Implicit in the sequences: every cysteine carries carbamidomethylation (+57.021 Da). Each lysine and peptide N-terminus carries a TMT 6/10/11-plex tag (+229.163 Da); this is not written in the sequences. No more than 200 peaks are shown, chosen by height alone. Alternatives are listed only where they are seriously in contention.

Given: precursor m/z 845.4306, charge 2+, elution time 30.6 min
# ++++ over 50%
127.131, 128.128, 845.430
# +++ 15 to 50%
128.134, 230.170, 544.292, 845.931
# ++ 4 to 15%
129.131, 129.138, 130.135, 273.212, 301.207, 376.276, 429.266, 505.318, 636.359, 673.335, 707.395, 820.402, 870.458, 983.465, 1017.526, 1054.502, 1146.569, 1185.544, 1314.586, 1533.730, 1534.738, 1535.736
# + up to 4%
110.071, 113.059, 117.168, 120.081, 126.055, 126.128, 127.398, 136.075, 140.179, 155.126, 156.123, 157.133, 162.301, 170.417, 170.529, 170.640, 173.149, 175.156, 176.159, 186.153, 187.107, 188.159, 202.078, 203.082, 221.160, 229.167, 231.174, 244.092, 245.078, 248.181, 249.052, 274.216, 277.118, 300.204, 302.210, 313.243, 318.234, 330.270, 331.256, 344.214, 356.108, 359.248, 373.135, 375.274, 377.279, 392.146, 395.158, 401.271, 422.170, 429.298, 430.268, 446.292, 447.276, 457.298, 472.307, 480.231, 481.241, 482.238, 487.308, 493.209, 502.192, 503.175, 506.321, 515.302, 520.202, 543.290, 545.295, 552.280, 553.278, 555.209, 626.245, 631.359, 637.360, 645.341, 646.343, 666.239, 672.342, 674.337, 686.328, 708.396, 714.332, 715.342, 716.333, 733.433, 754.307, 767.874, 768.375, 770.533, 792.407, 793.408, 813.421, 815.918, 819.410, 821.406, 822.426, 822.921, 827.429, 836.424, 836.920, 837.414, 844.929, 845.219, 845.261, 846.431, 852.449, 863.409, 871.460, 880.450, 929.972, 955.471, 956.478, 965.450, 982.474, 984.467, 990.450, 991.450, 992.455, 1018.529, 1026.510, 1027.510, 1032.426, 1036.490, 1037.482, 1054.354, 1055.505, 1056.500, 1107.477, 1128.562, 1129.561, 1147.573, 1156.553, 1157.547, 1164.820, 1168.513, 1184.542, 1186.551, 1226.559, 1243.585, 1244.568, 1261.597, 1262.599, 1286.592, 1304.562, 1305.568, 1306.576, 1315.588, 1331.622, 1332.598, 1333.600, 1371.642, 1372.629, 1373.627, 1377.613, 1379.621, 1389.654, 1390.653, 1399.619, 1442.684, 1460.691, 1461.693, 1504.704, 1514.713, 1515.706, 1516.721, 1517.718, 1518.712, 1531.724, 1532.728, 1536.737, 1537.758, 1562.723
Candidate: AQDEFYAMEK
Confidence: almost certain
Not ruled out: none
Mods: only the fixed ones
Chemical formula: C70[13C]8H118N14[15N]2O23S
Calculated monoisotopic mass: 1688.8486 Da
Bond coverage: 9 of 9
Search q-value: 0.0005
From protein: Amino acid adenylation domain-containing protein (EU348_18460, A0A411DRQ5)
Annotation: 120.08 (Imm-F); 126.13 (reporter); 127.13 (reporter); 128.13 (reporter); 128.13 (reporter); 129.13 (reporter); 129.14 (reporter); 130.14 (reporter); 136.08 (Imm-Y); 230.17 (intact tag); 231.17 (intact tag iso1); 244.09 (int(QD)); 245.08 (int(DE)); 273.21 (a1+); 274.22 (a1+ iso1); 277.12 (int(EF)); 301.21 (b1+); 302.21 (b1+ iso1); 359.25 (y1-NH3+); 373.14 (int(QDE)); 376.28 (y1+); 377.28 (y1+ iso1); 392.15 (int(DEF)); 401.27 (a2+); 429.27 (b2+); 430.27 (b2+ iso1); 487.31 (y2-H2O+); 505.32 (y2+); 506.32 (y2+ iso1); 520.20 (int(QDEF)); 544.29 (b3+); 545.30 (b3+ iso1); 555.21 (int(DEFY)); 636.36 (y3+); 637.36 (y3+ iso1); 645.34 (a4+); 646.34 (a4+ iso1); 673.34 (b4+); 674.34 (b4+ iso1); 686.33 (y9-H2O++); 707.40 (y4+); 708.40 (y4+ iso1); 792.41 (a5+); 793.41 (a5+ iso1); 820.40 (b5+); 821.41 (b5+ iso1); 836.42 (precursor-H2O++); 836.92 (precursor-H2O++ iso1); 837.41 (precursor-H2O++ iso2); 845.43 (precursor++); 845.93 (precursor++ iso1); 846.43 (precursor++ iso2); 852.45 (y5-H2O+); 870.46 (y5+); 871.46 (y5+ iso1); 955.47 (a6+); 956.48 (a6+ iso1); 965.45 (b6-H2O+); 983.47 (b6+); 984.47 (b6+ iso1); 1017.53 (y6+); 1018.53 (y6+ iso1); 1026.51 (a7+); 1027.51 (a7+ iso1); 1036.49 (b7-H2O+); 1037.48 (b7-NH3+); 1054.50 (b7+); 1055.51 (b7+ iso1); 1056.50 (b7+ iso2); 1128.56 (y7-H2O+); 1129.56 (y7-H2O+ iso1); 1146.57 (y7+); 1147.57 (y7+ iso1); 1157.55 (a8+); 1168.51 (b8-NH3+); 1185.54 (b8+); 1186.55 (b8+ iso1); 1243.59 (y8-H2O+); 1244.57 (y8-NH3+); 1261.60 (y8+); 1262.60 (y8+ iso1); 1286.59 (a9+); 1314.59 (b9+); 1315.59 (b9+ iso1); 1371.64 (y9-H2O+); 1372.63 (y9-NH3+); 1373.63 (y9-NH3+ iso1); 1389.65 (y9+); 1390.65 (y9+ iso1)

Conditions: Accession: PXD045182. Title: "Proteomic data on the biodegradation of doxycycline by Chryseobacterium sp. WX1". Taxonomy: Chryseobacterium sp. P567. Conditions of this sample: strain: WX1; material: cells; time: 24 h; medium: doxycycline degradation medium. The proteins were cleaved with trypsin. The mass spectrometer used was Orbitrap Exploris 480, with HCD as the fragmentation method.